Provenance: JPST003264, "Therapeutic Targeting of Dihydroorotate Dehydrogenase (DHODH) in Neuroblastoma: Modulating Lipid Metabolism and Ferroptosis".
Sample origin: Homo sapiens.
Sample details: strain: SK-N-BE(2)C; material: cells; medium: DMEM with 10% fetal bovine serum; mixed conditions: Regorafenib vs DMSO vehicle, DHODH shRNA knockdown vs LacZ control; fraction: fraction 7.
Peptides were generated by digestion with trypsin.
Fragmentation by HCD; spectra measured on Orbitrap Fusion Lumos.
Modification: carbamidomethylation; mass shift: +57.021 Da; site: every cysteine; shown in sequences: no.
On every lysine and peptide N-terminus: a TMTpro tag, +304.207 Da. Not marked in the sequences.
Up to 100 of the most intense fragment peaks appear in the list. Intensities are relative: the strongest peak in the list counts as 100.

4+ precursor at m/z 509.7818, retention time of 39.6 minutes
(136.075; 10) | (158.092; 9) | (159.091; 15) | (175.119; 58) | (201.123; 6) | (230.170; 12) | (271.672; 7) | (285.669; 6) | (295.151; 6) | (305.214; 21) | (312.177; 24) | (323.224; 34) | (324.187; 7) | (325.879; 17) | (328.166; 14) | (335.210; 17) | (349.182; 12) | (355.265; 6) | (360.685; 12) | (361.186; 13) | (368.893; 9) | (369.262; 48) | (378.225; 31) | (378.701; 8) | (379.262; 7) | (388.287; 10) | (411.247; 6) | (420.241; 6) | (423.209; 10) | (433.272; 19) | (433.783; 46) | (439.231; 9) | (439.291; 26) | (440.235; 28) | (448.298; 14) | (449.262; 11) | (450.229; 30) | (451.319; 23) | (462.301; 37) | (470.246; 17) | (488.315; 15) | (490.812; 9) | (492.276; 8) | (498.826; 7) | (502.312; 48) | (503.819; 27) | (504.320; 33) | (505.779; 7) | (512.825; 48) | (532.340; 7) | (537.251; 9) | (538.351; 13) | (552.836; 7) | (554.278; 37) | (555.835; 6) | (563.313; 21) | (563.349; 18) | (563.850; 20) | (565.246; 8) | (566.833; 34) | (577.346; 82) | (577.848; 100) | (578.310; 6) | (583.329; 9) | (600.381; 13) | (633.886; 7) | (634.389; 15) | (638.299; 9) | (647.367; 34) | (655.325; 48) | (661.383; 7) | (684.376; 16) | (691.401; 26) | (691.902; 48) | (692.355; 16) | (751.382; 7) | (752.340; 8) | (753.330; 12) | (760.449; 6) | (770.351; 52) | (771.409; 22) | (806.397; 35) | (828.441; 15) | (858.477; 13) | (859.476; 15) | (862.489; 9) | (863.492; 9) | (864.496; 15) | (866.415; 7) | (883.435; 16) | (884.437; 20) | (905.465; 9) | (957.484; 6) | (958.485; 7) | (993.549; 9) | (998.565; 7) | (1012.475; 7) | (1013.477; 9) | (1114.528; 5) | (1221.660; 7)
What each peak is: 158.09 (y1-NH3), 159.09 (immonium W), 175.12 (y1), 295.15 (y7+++), 305.21 (whole tag), 312.18 (y2), 328.17 (y5++), 369.26 (b1++), 423.21 (y3-NH3), 440.24 (y3), 462.30 (b2++), 503.82 (b3-H2O++), 504.32 (b3-H2O++ iso1), 512.83 (b3++), 537.25 (y4-NH3), 554.28 (y4), 577.35 (b4++), 577.85 (b4++ iso1), 633.89 (b5++), 638.30 (y5-NH3), 655.33 (y5), 691.40 (b6++), 752.34 (y6-H2O), 753.33 (y6-NH3), 770.35 (y6), 866.42 (y7-NH3), 883.44 (y7), 1012.48 (y8)
Candidate peptides:
1. KWTELDTNQHR - 99%
Modifications: only the fixed ones
Chemical formula: C77[13C]14H144N22[15N]4O26
Precursor mass error: -5.7 ppm
Backbone bonds with an ion: 10 of 10
Protein's organism: Homo sapiens
Stretches of unproven order: none